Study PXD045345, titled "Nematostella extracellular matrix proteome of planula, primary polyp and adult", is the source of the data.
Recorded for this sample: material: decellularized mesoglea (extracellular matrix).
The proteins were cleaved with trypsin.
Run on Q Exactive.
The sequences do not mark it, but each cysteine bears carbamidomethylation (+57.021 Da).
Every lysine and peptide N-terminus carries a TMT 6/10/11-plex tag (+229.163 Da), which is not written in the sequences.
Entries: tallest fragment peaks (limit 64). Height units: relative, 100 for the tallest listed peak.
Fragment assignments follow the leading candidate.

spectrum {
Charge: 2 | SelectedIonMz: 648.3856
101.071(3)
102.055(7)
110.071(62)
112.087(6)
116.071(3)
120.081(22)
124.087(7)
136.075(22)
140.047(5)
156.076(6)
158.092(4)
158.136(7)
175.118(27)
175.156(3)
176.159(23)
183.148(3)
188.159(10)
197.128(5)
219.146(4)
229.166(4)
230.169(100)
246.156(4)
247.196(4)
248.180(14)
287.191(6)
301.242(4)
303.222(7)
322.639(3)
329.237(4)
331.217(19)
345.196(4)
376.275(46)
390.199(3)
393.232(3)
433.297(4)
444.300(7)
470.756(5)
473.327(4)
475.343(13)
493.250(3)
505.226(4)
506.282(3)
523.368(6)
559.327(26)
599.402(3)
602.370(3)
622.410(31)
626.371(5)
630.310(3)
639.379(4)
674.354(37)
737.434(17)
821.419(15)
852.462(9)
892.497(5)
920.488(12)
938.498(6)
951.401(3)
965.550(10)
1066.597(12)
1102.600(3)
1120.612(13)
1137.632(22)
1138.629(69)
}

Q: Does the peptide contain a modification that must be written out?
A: None to report.

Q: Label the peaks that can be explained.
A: 376.275 -> y1 +K, 475.343 -> y2 +V, 622.410 -> y3 +F, 737.434 -> y4 +D, 852.462 -> y5 +D, 965.550 -> y6 +L, 331.217 -> b1 +T, 444.300 -> b2 +L, 559.327 -> b3 +D, 674.354 -> b4 +D, 821.419 -> b5 +F, 920.488 -> b6 +V, 303.222 -> a1, 892.497 -> a6, 639.379 -> parent-H2O++, 120.081 -> imm. F, 230.169 -> tag ion

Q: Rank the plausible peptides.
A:
1. TLDDFVK - 99%

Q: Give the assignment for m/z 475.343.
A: The ion observed at m/z 475.343 is y2. It represents the last 2 residues (VK), charge 1+.

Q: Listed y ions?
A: y1, y2, y3, y4, y5 and y6.

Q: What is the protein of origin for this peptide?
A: Protein disulfide-isomerase (NEMVEDRAFT_v1g118540, A7SHH5), residues 457 to 463.

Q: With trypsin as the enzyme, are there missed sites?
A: Count: 0.